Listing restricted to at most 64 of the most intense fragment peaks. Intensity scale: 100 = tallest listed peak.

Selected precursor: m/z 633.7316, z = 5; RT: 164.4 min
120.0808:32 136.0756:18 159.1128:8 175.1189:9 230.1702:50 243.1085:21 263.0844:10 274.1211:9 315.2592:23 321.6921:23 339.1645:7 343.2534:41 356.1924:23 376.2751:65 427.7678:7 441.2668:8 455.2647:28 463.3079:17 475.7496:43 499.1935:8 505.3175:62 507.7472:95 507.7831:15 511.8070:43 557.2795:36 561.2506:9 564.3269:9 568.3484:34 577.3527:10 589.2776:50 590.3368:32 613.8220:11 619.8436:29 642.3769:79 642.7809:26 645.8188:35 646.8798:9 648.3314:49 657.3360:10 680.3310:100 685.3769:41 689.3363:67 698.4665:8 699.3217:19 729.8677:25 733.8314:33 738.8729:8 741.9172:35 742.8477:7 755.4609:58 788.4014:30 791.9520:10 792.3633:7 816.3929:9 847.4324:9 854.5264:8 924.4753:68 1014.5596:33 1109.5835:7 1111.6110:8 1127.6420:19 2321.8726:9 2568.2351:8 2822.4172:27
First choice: [+229.1629]-RM[+31.9898]PC[+57.0215]AEDYLSVVLNQLC[+57.0215]VLHEK[+229.1629], fair, 80% / other, speculative, 20%
Measured neutral mass: 3163.622 Da
Explained peaks:
y1: 376.28
y2: 505.32
y3: 642.38
y3++: 321.69
y4: 755.46
y5: 854.53
y5++: 427.77
y6: 1014.56
y6++: 507.78
y7: 1127.64
y7++: 564.33
y9++: 685.38
y10++: 741.92
b7++: 561.25
b8++: 642.78
b9++: 699.32
y8-NH3++: 619.84
b10-H2O++: 733.83
int LNQ: 356.19
Imm-Y: 136.08
tag ion: 230.17

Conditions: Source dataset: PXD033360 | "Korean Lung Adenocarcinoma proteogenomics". The sample originates from Homo sapiens. The sample: material: lung tissue; clinical group: never-smoker lung adenocarcinoma without EGFR or ALK alteration; extract: tryptic peptides, high-pH reversed-phase fraction, global proteome; fraction: 12. Proteins were digested with trypsin. Spectra were recorded on Q Exactive using HCD fragmentation.